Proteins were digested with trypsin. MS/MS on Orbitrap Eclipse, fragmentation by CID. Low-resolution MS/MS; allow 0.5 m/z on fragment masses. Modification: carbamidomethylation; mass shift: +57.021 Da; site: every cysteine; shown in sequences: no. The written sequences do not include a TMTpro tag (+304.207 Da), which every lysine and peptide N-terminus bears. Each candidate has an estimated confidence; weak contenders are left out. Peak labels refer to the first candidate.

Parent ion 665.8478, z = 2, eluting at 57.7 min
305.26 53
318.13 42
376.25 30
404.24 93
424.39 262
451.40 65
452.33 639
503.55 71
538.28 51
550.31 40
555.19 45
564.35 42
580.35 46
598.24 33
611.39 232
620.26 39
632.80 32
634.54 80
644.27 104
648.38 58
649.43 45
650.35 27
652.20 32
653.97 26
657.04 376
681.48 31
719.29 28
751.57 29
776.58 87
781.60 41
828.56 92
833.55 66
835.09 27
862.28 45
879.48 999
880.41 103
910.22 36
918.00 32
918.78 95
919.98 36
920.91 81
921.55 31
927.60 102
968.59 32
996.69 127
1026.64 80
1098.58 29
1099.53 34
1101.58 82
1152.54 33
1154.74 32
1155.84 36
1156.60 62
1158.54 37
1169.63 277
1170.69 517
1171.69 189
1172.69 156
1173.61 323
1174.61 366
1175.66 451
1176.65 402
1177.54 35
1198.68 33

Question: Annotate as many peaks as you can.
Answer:
y4 555.19
y7 +PLN 879.48
b1 +F 452.33
b4 +PLN 776.58
b5 +G 833.55
b6 +Y 996.69
b7 +C 1156.60
y2-NH3 318.13
y4-NH3 538.28
b3-H2O 644.27
a1 424.39
a3 634.54
a6 968.59
p-H2O^2 657.04
y7 M+1 880.41

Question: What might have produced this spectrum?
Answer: {"FPLNGYCR": "95%"}